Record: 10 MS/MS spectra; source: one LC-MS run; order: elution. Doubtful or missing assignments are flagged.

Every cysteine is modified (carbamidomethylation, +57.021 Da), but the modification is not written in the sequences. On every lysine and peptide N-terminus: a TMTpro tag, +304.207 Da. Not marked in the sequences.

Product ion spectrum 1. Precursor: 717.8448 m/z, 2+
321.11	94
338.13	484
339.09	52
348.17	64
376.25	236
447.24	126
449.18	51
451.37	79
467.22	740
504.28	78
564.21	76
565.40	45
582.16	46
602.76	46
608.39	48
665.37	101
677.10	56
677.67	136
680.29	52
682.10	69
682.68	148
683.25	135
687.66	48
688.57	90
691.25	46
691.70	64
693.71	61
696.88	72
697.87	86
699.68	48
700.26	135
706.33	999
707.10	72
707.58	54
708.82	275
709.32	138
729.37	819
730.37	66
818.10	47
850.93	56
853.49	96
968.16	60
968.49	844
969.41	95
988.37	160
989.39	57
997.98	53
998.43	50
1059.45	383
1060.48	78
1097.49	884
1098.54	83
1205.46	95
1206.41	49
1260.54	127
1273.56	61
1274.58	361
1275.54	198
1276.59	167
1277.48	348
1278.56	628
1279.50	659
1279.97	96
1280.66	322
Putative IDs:
1) AAGSDFDEYR (0.99)
Fragment ions:
b5	706.33
b8	1097.49
b7	968.49
y5	729.37
y3	467.22
y2	338.13
y9	1059.45
prec-H2O 2+	708.82
b1	376.25
y8	988.37
b9	1260.54
b2	447.24
b6	853.49
b7 isotope	969.41
y2-NH3	321.11
b8 isotope	1098.54
b3	504.28
y9 isotope	1060.48
y4-H2O	564.21
y5 isotope	730.37
a1	348.17
y8 isotope	989.39
y3-H2O	449.18
y4	582.16

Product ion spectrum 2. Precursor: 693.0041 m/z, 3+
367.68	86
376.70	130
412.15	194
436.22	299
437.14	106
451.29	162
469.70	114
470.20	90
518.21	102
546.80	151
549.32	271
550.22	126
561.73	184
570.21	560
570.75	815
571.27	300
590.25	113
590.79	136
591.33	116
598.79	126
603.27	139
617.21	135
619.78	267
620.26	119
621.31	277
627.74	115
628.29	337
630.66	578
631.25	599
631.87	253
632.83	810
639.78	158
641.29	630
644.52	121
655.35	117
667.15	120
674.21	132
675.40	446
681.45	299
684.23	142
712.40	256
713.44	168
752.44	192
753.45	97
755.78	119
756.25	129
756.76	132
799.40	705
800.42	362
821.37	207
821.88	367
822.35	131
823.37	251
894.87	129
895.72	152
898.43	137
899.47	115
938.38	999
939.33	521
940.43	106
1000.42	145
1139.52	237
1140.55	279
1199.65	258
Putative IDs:
1) N(+0.98)GGSMADPGSVSYLFNR (0.90)
Fragment ions:
b7	938.38
y10 2+	570.75
y6	799.40
b7 isotope	939.33
b14 2+	821.88
y6 isotope	800.42
y11 2+	628.29
y3	436.22
b4	621.31
y4	549.32
y5	712.40
b6	823.37
y10	1139.52
b5	752.44
b11 2+	639.78
b9 2+	546.80
b4-H2O	603.27
y7	898.43
b15 2+	894.87
y4 isotope	550.22
b10 2+	590.25
y3 isotope	437.14
b8 2+	518.21
b5 isotope	753.45

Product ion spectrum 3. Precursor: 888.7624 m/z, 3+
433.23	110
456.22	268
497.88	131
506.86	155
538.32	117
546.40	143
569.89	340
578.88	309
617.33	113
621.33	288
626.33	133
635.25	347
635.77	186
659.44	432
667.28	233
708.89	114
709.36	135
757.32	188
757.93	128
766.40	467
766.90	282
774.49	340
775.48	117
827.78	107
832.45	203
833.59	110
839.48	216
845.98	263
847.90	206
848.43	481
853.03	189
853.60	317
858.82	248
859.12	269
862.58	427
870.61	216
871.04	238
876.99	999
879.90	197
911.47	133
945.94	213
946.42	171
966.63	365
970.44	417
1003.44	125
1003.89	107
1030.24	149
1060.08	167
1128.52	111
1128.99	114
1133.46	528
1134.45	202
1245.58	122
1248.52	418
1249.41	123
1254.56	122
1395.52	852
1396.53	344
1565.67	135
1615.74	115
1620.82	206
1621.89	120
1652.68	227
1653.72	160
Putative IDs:
1) QILN(+0.98)HTSGIFDYSTDEEFSR (0.99)
Fragment ions:
y11	1395.52
y9	1133.46
b12 2+	848.43
b11 2+	766.40
b3	659.44
y10	1248.52
y8	970.44
b9 2+	635.25
y11 isotope	1396.53
b4	774.49
b8 2+	578.88
b5 2+	456.22
y5	667.28
y14	1652.68
y16 2+	945.94
y9 isotope	1134.45
y18 2+	1060.08
y14 isotope	1653.72
b6 2+	506.86
b2	546.40
y13	1565.67
b10 2+	709.36
b5	911.47
y17 2+	1003.44
y10 isotope	1249.41
b19 2+	1245.58
y4	538.32
b4 isotope	775.48
b17 2+	1128.99
b1	433.23

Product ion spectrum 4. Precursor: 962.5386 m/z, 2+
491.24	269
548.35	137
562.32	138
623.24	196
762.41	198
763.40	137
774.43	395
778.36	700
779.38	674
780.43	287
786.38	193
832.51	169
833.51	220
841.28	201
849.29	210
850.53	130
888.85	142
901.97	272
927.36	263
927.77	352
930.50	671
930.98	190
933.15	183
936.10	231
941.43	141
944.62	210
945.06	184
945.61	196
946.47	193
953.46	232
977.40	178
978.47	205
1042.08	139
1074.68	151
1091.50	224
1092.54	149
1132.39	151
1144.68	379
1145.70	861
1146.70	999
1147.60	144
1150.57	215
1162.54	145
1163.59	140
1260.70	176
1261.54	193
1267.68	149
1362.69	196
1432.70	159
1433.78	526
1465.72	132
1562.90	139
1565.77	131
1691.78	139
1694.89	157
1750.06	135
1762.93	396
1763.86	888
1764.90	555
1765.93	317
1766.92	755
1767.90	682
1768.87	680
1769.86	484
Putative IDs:
1) GEATDAQ(+0.98)IAGFVVALR with an M+1 precursor (0.60)
Fragment ions:
y11	1145.70
b5	778.36
b2	491.24
b8	1091.50
b6	849.29
b7	978.47
y12	1260.70
y8	832.51
y14	1432.70
y10	1074.68
b8 isotope	1092.54
b9	1162.54
b3	562.32
b12	1465.72

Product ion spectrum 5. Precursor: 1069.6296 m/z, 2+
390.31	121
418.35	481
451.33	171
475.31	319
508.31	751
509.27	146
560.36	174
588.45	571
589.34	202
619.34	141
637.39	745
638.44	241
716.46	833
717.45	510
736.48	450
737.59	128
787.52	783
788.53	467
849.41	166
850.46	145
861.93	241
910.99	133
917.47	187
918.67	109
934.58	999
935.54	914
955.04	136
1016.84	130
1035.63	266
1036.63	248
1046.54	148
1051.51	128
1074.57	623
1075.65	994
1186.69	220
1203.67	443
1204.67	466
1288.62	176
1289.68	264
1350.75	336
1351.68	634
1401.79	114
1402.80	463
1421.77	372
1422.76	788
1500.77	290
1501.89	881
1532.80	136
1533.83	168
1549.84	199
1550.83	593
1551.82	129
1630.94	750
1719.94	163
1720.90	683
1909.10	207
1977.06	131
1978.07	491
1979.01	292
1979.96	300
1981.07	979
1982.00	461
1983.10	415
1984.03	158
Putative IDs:
1) LGIQAFEPQLVEGK with an M+1 precursor (0.95)
Fragment ions:
b6	934.58
b4	716.46
b5	787.52
y2	508.31
y3	637.39
y7	1074.57
b3	588.45
b4 isotope	717.45
b1	418.35
b5 isotope	788.53
y4	736.48
y8	1203.67
y10	1421.77
y9	1350.75
b2	475.31
b11	1500.77
a7	1035.63
y3 isotope	638.44
y8-NH3	1186.69
b3 isotope	589.34
y11	1549.84
b6-NH3	917.47
b9	1288.62
a3	560.36
y1	451.33
y5	849.41
y13	1719.94
b7-NH3	1046.54
y2 isotope	509.27
y3-H2O	619.34
y11-NH3	1532.80
y4 isotope	737.59
a1	390.31
b10	1401.79
b6-NH3 isotope	918.67

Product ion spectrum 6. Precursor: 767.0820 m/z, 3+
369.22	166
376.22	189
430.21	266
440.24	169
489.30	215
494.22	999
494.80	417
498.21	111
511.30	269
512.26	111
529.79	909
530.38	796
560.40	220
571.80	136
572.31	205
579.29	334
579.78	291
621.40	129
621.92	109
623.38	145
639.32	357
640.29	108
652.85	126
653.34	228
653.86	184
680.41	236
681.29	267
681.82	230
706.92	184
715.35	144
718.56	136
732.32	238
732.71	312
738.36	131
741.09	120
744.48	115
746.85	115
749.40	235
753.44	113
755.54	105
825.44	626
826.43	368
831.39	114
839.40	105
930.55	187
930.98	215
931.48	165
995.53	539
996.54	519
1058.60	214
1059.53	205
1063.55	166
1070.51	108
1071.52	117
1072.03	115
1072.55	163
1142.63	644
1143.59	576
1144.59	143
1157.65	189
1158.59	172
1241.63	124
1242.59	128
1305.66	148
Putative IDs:
1) AIASDPAGAVFGIWQAAGHR (0.99)
Fragment ions:
y5-NH3 or b8 2+	494.22
b9 2+	529.79
y10	1142.63
y7	825.44
y10 isotope	1143.59
y9	995.53
y7 isotope	826.43
y6	639.32
b10 2+	579.29
y5	511.30
b11 2+	653.34
b3	560.40
b2	489.30
b16 2+	930.98
b9	1058.60
b10	1157.65
b1	376.22
b7	930.55
b10 isotope	1158.59
y4	440.24
y3	369.22
b19 2+	1063.55
y10 2+	571.80
y11 2+ or y6-H2O	621.40
y11	1241.63
b5-H2O	744.48
y5 isotope	512.26
y6 isotope	640.29

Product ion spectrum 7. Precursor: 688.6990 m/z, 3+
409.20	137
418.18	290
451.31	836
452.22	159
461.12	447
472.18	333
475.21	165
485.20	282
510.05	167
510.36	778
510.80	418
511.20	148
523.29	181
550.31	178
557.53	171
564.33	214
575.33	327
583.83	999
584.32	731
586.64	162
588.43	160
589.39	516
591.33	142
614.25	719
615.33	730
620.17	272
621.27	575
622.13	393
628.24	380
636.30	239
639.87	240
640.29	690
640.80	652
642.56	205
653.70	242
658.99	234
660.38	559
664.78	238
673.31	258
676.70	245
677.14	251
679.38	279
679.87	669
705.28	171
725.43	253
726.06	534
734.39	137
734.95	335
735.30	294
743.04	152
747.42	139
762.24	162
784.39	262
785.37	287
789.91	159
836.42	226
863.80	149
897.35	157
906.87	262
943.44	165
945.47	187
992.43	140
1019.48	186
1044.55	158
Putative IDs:
1) SQSLDLAFLVAEM(+15.99)YR with an M+1 precursor (0.90)
Fragment ions:
b8 2+	583.83
b7 2+	510.36
y4	614.25
b9 2+	640.29
y3	485.20
y6	784.39
b11 2+	725.43
y14 2+	836.42
b7	1019.48
b12 2+	789.91
y8	1044.55
y7	897.35
b13 2+	863.80

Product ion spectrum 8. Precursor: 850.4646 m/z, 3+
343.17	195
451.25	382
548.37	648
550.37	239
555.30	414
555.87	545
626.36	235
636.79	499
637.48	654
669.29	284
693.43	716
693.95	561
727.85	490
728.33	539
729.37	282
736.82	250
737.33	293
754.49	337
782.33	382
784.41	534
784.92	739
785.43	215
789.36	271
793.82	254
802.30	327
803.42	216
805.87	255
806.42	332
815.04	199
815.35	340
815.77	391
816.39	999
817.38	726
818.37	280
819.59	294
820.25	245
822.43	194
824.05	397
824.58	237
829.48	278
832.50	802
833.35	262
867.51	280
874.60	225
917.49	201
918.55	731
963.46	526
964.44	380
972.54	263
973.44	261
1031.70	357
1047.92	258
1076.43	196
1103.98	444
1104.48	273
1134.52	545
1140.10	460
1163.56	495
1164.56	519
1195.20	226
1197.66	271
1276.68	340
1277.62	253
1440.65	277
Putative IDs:
1) VVALDGLHYLSLFPAQSEER with an M+1 precursor (0.90)
Fragment ions:
y7	816.39
b10 2+	693.43
y8	963.46
b9 2+	636.79
y10	1163.56
b8 2+	555.30
y8 isotope	964.44
y11	1276.68
b11 2+	737.33
y13 2+	789.36
b7	972.54
b12 2+	793.82
y11 isotope	1277.62
y9	1076.43

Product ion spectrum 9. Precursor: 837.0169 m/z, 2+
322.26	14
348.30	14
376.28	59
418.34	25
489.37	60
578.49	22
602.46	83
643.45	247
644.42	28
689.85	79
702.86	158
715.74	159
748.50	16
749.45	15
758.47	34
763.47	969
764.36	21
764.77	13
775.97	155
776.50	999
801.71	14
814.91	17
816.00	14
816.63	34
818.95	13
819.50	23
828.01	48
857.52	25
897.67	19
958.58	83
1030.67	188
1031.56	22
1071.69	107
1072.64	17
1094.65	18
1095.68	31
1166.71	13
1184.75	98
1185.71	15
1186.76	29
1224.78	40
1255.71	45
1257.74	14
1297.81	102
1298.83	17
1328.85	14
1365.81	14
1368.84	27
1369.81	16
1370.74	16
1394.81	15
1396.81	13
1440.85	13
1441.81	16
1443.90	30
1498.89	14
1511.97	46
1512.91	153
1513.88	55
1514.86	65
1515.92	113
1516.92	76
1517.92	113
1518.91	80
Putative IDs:
1) ALLLTVN(+0.98)GVAAGLR (0.99)
Fragment ions:
y7	643.45
b7	1030.67
b4	715.74
y11	1071.69
y13	1297.81
y12	1184.75
b3	602.46
y10	958.58
b2	489.37
b1	376.28
prec-H2O 2+	828.01
b5	816.63
y8	758.47
b9	1186.76
y7 isotope	644.42
b12-NH3	1368.84
y9	857.52
b7 isotope	1031.56
b6-H2O	897.67
y13 isotope	1298.83
y11 isotope	1072.64
b12-NH3 isotope	1369.81
y12 isotope	1185.71
b11	1328.85
a1	348.30

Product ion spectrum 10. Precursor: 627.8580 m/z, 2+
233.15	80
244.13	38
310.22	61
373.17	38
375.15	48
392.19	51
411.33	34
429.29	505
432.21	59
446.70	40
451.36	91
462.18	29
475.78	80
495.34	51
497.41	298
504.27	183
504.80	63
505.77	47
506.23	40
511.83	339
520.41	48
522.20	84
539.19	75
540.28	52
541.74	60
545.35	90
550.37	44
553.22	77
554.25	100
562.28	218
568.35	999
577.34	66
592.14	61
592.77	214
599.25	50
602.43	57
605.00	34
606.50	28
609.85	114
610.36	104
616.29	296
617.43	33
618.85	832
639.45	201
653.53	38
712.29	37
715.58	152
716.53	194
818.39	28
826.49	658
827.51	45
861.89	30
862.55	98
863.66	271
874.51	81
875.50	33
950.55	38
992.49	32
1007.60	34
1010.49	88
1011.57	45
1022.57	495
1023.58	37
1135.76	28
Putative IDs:
1) LIAIFSGND with an M+1 precursor (0.40)
2) SLSGRSTSR (0.20)
Fragment ions, taking the likeliest candidate:
b4	715.58
b5	862.55
y5-NH3	522.20
y5	539.19
b3	602.43
y4	392.19
y4-NH3	375.15
y8-H2O	818.39

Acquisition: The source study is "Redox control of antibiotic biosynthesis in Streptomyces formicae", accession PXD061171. Sampled organism(s): Streptomyces formicae. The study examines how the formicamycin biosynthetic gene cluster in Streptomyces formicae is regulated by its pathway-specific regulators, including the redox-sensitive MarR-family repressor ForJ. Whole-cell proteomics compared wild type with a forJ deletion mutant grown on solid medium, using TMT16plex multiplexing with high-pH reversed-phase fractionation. Recorded for this sample: material: whole-cell biomass; medium: SFM agar; time: 5 days growth. Peptides were generated by digestion with trypsin. Precursors were fragmented using CID; instrument: Orbitrap Eclipse. Expect fragment mass errors of up to 0.5 m/z.